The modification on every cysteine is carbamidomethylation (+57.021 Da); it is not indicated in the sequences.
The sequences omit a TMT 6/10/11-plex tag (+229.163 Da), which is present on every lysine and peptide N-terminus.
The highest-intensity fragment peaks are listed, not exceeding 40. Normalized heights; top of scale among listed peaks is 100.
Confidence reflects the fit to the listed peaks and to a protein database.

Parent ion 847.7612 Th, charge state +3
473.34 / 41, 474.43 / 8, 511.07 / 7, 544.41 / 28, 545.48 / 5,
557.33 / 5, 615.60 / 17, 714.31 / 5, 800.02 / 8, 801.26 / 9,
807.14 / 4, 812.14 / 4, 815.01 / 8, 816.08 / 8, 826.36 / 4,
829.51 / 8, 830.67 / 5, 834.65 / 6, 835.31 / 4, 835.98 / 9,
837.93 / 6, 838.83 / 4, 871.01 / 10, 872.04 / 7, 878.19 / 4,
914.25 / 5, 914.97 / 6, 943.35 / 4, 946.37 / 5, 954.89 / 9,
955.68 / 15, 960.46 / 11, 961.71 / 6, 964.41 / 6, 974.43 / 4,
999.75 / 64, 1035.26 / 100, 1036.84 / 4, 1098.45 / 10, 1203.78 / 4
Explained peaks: [(473.34, "y5"), (544.41, "y6 +A"), (615.60, "y7 +A"), (714.31, "y8 +V"), (801.26, "y9 +S"), (557.33, "b3 +DPD"), (511.07, "b8(2+)"), (800.02, "b13(2+)"), (871.01, "b15(2+) +AA"), (999.75, "b18(2+) +SVA"), (1035.26, "b19(2+) +A"), (474.43, "y5 M+1"), (545.48, "y6 M+1")]
Best hit: DPDIHAAAFGTCLAASVAAPGSGR, 0.90
Molecular formula: C106[13C]4H174N31[15N]O35S | Monoisotopic mass: 2540.2645 Da | Precursor mass error: -1.1 ppm | Species: Homo sapiens | Measured neutral mass: 2540.262 Da | Residues the ladder does not order: D1-D3, I4-A8, F9-L13, P20-R24

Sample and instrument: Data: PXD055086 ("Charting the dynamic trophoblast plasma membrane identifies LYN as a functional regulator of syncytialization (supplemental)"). This sample is of Homo sapiens origin. Recorded for this sample: extract: streptavidin enrichment of proximity-biotinylated plasma membrane proteins. Proteins were subjected to digestion with trypsin. Spectra were recorded on Orbitrap Fusion Lumos using CID fragmentation. Fragment masses are of low resolution, good to about 0.5 m/z.